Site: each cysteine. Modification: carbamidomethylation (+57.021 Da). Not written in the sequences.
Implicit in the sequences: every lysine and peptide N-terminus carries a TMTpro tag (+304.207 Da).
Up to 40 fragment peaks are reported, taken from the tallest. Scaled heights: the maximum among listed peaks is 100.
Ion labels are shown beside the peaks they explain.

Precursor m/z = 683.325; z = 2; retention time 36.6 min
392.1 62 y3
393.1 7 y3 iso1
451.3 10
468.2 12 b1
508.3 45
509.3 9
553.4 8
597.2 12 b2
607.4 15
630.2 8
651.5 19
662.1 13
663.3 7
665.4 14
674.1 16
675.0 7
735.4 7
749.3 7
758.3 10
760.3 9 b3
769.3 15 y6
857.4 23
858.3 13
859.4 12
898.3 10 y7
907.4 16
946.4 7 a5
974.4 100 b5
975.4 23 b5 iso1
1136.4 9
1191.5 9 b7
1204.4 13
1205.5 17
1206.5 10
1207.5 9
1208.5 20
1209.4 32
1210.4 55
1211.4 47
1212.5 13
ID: YQ[Deamidated]YVDCGR - 99%
Mods: deamidation on Q2
Chemical formula: C53[13C]7H89N13[15N]2O19S
Theoretical neutral mass: 1364.6355 Da
Backbone bonds with an ion: 5 of 7
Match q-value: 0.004
Source protein: Transmembrane protein 106B (TMEM106B, Q9NUM4)
Protein positions: 248-255
Protein's organism: Homo sapiens
Precursor neutral mass: 1364.635 Da
Stretches of unproven order: V4-D5, C6-G7

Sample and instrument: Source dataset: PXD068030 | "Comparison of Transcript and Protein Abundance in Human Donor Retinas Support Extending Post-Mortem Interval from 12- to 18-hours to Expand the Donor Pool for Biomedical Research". Species: Homo sapiens. Sample details: material: retina (macular punch inferior to fovea); mixed in multiplex: post-mortem interval 12 h and 18 h, 7 donors; fraction: high pH fraction 20% acetonitrile. Digestion protease: trypsin. The instrument in this experiment was Orbitrap Eclipse; ions were fragmented by CID. Low-resolution MS/MS; allow 0.5 m/z on fragment masses.